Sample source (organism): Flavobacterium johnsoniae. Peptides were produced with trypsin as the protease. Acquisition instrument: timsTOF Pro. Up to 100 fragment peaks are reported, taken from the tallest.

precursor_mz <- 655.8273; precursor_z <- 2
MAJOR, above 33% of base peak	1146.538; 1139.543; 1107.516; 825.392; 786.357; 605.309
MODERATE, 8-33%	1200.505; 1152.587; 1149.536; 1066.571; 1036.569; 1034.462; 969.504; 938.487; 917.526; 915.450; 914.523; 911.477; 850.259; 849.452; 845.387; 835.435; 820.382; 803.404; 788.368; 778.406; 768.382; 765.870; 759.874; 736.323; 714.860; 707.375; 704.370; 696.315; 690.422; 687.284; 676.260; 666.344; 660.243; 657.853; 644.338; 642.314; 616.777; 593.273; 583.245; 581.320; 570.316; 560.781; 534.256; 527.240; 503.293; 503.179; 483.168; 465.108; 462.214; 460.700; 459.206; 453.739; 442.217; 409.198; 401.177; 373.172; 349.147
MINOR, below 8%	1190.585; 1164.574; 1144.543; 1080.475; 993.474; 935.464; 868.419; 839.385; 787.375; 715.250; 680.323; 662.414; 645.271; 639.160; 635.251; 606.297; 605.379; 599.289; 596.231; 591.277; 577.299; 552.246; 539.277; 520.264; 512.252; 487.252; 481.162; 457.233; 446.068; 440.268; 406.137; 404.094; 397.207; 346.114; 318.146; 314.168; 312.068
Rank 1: TAAEIGYPVMMK
Probability correct: 0.99
Alternatives: none in contention
Mods: none | Chemical formula: C58H95N13O17S2 | Calculated monoisotopic mass: 1309.6410 Da | Backbone bonds with an ion: 6 of 11 | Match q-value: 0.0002 | Protein: Biotin carboxylase (SAMN05444388_111143, A0A1M5TIG9) | Protein's organism: Flavobacterium johnsoniae | Measured neutral mass: 1309.640 Da | Residues the ladder does not order: T1-E4, M10-K12
Interpreted peaks: 318.146 = int(GYP) | 373.172 = b4 | 409.198 = y3 | 560.781 = y10-18^2+ | 605.309 = y5 | 768.382 = y6 | 803.404 = b8 | 825.392 = y7 | 938.487 = y8 | 1146.538 = b11-18